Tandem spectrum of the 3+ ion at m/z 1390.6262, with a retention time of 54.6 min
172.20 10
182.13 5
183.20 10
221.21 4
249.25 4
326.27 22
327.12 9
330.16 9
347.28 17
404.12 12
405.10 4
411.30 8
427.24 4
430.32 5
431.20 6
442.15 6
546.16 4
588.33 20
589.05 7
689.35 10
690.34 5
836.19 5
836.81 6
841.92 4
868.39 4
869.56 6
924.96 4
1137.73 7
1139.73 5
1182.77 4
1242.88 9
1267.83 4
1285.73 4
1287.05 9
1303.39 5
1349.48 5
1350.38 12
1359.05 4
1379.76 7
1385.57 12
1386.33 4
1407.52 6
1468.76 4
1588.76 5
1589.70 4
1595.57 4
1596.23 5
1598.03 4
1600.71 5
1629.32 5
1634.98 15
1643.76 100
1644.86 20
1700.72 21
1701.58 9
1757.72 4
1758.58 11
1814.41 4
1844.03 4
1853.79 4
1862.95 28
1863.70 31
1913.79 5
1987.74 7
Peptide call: QAFTPIDLPC[Carbamidomethyl]GSADESPAGDREC[Carbamidomethyl]QTSLETSIFTPSPC[Carbamidomethyl]K - weak
Peak identities:
172.20 10 a2+
182.13 5 b2-H2O+
183.20 10 b2-NH3+
221.21 4 ?
249.25 4 ?
326.27 22 ?
327.12 9 ?
330.16 9 b3-NH3+
347.28 17 b3+
404.12 12 y3+
405.10 4 y3+ isotope
411.30 8 ?
427.24 4 ?
430.32 5 b4-H2O+
431.20 6 b4-NH3+
442.15 6 ?
546.16 4 ?
588.33 20 y5+
589.05 7 ?
689.35 10 y6+
690.34 5 y6+ isotope
836.19 5 ?
836.81 6 ?
841.92 4 ?
868.39 4 ?
869.56 6 b8-NH3+
924.96 4 ?
1137.73 7 y10+
1139.73 5 ?
1182.77 4 ?
1242.88 9 ?
1267.83 4 ?
1285.73 4 ?
1287.05 9 ?
1303.39 5 ?
1349.48 5 ?
1350.38 12 ?
1359.05 4 ?
1379.76 7 y12+
1385.57 12 ?
1386.33 4 ?
1407.52 6 ?
1468.76 4 ?
1588.76 5 ?
1589.70 4 ?
1595.57 4 ?
1596.23 5 ?
1598.03 4 ?
1600.71 5 ?
1629.32 5 ?
1634.98 15 ?
1643.76 100 ?
1644.86 20 ?
1700.72 21 ?
1701.58 9 ?
1757.72 4 ?
1758.58 11 ?
1814.41 4 ?
1844.03 4 ?
1853.79 4 ?
1862.95 28 ?
1863.70 31 ?
1913.79 5 ?
1987.74 7 ?

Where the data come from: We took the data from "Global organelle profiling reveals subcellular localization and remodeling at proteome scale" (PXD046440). Organisms in this study: Homo sapiens and Human coronavirus OC43. Protease for the digest: trypsin. Acquisition: HCD on Orbitrap Fusion Lumos. Fragment m/z values are accurate only to about 0.5.